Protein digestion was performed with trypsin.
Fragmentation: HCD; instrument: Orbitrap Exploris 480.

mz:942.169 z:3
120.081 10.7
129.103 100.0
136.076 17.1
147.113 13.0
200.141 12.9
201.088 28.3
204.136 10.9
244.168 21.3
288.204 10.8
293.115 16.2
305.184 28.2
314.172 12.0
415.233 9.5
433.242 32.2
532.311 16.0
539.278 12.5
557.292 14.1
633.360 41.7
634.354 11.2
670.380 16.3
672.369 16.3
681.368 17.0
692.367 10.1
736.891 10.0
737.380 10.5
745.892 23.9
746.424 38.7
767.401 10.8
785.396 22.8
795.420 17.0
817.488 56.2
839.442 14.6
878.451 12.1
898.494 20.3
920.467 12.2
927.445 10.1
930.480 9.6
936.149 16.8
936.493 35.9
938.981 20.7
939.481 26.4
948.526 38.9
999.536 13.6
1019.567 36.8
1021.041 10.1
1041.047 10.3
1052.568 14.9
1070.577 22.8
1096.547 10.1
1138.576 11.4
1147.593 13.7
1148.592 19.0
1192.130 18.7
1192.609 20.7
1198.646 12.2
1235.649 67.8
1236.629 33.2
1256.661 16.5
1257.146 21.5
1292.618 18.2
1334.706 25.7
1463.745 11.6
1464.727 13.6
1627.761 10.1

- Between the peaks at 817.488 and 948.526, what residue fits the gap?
  The step is 131.038; methionine (M) has residue mass 131.040 and matches it.

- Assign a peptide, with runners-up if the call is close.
  EAIKDIDLTAKYEVSEAMALTVQTGK, probability 99%

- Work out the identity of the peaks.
  129.103 y1-H2O | 1235.649 y12 | 817.488 y8 | 633.360 y6 | 948.526 y9 | 1019.567 y10 | 936.493 p-NH3+++ | 433.242 y4 | 201.088 b2 | 305.184 y3 | 939.481 b17++ isotope | 1334.706 y13 | 745.892 b13++ | 785.396 b7 | 1070.577 b10 | 938.981 b17++ | 898.494 b8 | 1148.592 y11 | 1192.130 y22++ | 136.076 imm. Y | 681.368 b12++ | 795.420 b14++ | 936.149 p-H2O+++ | 670.380 b6 | 672.369 b12-H2O++ | 293.115 YE internal | 532.311 y5 | 1052.568 b10-H2O | 557.292 b5 | 999.536 b9 | 147.113 y1 | 200.141 AK internal | 539.278 b5-H2O | 314.172 b3 | 1463.745 y14 | 1138.576 b21-NH3++ | 204.136 y2 | 767.401 b7-H2O | 737.380 b13-NH3++ | 1096.547 b20++ | 736.891 b13-H2O++ | 930.480 b17-NH3++ | 415.233 y4-H2O

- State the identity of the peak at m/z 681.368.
  m/z 681.368 is labelled b12++, which refers to the first 12 residues (EAIKDIDLTAKY), charge 2+.

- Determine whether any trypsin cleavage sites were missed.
  No cut occurred after K4 and K11, so the count is 2.

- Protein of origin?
  Large ribosomal subunit protein uL1 (rplA, A0A4P6HIM8, Solidesulfovibrio carbinolicus), residues 10 to 35.

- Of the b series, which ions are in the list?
  b2, b3, b5, b6, b7, b8, b9, b10, b12, b13, b14, b17 and b20.